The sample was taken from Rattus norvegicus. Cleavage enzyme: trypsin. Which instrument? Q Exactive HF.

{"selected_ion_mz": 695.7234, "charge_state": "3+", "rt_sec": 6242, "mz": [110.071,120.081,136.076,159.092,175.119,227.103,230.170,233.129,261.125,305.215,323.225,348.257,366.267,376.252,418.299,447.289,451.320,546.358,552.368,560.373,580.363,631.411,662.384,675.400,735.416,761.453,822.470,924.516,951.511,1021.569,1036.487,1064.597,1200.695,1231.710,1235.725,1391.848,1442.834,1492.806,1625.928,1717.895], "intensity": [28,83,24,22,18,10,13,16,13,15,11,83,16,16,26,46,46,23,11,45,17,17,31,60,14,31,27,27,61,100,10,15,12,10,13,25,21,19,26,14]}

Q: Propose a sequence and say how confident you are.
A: (+304.21)-LQEFELPYVSVTSLR
Match confidence: 0.99
Lower-ranked matches: none found

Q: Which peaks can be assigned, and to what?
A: y1 (175.12), y6 (662.38), y7 (761.45), y8 (924.52), y9 (1021.57), b1 (418.30), b2 (546.36), b3 (675.40), b4 (822.47), b5 (951.51), b6 (1064.60), b10-H2O (1492.81), int. PY-CO (233.13), int. PY (261.13), imm(F) (120.08), imm(Y) (136.08), cleaved tag (305.22)

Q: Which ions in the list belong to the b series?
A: b1, b2, b3, b4, b5 and b6.

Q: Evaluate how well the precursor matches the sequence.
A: m/z (calc) = 695.7232; error = +0.3 ppm.